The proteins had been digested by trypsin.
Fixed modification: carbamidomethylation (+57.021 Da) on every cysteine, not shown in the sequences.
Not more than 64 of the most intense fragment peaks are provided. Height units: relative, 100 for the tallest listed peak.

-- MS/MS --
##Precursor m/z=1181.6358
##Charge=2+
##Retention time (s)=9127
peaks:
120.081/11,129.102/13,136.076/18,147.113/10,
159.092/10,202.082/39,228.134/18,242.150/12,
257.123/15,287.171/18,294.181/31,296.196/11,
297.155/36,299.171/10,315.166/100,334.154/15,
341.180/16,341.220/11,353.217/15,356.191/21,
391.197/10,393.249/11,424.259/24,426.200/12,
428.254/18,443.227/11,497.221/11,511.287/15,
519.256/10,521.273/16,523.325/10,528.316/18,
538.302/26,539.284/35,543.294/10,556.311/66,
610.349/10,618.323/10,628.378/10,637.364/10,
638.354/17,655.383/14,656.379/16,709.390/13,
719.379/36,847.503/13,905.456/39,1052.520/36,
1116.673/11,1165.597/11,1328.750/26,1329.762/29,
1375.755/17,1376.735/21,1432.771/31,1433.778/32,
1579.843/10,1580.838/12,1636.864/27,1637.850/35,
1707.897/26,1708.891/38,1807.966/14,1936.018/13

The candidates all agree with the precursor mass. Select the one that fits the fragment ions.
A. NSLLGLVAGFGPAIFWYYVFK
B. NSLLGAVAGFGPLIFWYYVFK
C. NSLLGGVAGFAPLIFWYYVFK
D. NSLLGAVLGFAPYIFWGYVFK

NSLLGAVAGFGPLIFWYYVFK, choice B. Matches (b and y ions) = 11 for A, 17 for B, 12 for C and 9 for D.

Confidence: high
Peaks accounted for:
m/z 120.081: Imm-F
m/z 129.102: y1-H2O
m/z 136.076: Imm-Y
m/z 147.113: y1
m/z 159.092: Imm-W
m/z 202.082: b2
m/z 228.134: GAV internal
m/z 242.150: LGA internal
m/z 287.171: a3
m/z 294.181: y2
m/z 297.155: b3-H2O
m/z 299.171: GAVA internal
m/z 315.166: b3
m/z 334.154: FW internal
m/z 341.220: LGAV internal
m/z 393.249: y3
m/z 428.254: b4
m/z 497.221: FWY internal
m/z 528.316: a6
m/z 538.302: b6-H2O
m/z 539.284: b6-NH3
m/z 556.311: b6
m/z 637.364: b7-H2O
m/z 638.354: b7-NH3
m/z 655.383: b7
m/z 709.390: b8-NH3
m/z 719.379: y5
m/z 905.456: y6
m/z 1052.520: y7
m/z 1165.597: y8
m/z 1375.755: y10
m/z 1432.771: y11
m/z 1433.778: y11 isotope
m/z 1579.843: y12
m/z 1580.838: y12 isotope
m/z 1636.864: y13
m/z 1707.897: y14
m/z 1708.891: y14 isotope